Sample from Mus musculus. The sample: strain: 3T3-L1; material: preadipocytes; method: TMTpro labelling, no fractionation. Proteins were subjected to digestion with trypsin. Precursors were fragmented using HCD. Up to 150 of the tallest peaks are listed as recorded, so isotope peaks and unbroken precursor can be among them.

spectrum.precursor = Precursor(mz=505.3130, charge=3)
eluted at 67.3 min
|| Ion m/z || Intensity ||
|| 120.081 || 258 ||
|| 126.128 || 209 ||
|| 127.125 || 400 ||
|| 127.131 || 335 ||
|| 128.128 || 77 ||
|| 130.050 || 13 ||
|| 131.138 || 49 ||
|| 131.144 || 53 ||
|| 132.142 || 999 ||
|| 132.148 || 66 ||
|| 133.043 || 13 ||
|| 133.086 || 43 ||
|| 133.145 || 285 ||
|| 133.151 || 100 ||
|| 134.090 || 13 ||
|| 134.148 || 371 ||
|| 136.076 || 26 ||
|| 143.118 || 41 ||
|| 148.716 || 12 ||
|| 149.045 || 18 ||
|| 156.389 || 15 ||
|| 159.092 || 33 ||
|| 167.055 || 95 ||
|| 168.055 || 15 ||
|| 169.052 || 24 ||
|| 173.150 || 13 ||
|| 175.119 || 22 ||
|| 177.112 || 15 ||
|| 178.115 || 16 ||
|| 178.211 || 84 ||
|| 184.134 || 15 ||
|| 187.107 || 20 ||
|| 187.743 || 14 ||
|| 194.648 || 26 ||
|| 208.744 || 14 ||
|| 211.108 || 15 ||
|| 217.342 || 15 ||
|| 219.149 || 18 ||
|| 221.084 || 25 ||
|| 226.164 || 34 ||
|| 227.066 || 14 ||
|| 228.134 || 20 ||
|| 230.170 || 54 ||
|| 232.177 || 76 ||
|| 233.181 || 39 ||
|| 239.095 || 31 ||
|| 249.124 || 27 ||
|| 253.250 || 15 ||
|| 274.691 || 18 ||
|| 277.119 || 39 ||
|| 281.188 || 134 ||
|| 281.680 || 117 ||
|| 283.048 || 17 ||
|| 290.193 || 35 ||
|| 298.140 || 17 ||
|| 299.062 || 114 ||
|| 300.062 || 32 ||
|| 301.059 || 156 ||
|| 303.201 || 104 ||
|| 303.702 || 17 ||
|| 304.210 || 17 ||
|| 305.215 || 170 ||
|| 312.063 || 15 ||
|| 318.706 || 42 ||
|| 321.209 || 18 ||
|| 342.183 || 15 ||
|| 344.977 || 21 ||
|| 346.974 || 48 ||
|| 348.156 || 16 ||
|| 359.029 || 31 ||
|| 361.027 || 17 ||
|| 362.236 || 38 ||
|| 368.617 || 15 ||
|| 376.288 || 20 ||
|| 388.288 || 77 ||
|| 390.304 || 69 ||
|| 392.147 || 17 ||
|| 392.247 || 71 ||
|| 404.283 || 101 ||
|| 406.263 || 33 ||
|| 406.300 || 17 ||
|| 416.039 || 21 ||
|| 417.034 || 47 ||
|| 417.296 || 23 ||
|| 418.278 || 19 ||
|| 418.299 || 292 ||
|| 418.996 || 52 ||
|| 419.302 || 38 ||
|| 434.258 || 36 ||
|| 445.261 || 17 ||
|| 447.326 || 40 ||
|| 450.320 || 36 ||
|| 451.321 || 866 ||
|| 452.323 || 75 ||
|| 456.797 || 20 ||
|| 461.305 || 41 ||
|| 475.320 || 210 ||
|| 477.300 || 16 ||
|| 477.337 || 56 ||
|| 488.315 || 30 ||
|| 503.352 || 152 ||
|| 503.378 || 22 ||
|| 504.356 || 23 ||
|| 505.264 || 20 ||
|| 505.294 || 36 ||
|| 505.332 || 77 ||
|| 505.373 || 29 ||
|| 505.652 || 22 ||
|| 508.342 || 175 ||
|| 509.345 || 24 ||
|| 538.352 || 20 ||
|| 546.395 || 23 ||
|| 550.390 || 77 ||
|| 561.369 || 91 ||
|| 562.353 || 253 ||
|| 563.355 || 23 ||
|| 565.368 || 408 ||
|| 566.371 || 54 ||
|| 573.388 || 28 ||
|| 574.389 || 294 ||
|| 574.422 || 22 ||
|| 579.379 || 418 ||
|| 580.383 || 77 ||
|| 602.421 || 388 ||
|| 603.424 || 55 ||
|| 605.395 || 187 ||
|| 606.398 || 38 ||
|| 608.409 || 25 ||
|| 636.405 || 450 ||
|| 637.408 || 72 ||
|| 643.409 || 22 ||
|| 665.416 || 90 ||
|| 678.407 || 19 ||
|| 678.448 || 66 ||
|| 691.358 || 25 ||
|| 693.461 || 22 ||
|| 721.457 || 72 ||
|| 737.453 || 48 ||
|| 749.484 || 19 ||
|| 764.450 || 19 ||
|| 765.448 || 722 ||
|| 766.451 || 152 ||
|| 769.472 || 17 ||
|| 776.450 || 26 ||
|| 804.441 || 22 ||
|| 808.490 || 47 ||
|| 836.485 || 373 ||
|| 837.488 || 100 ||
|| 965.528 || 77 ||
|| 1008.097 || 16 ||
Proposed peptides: {"[TMTpro]-LFAEAVQK[TMTpro]": 0.99}
PTMs: a TMTpro tag on the N-terminus and a TMTpro tag on K8; Calculated mass: 1512.9161 Da; Precursor mass error: +0.7 ppm; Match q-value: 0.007; Organism: Mus musculus; Residues the ladder does not order: none
Fragment ions:
132.142,tag reporter
451.321,y1
765.448,b4
636.405,b3
579.379,y2
565.368,b2
127.125,tag reporter
836.485,b5
134.148,tag reporter
127.131,tag reporter
418.299,b1
133.145,tag reporter
120.081,immonium F
562.353,y2-NH3
126.128,tag reporter
305.215,cleaved tag
766.451,b4 M+1
281.680,y2-NH3++
133.151,tag reporter
837.488,b5 M+1
561.369,y2-H2O
128.128,tag reporter
580.383,y2 M+1
452.323,y1 M+1
637.408,b3 M+1
390.304,a1
132.148,tag reporter
678.448,y3
566.371,b2 M+1
131.144,tag reporter
131.138,tag reporter
737.453,a4
808.490,a5
419.302,b1 M+1
290.193,y2++
226.164,y1++
608.409,a3
563.355,y2-NH3 M+1
228.134,int. VQ
749.484,y4
348.156,int. FAE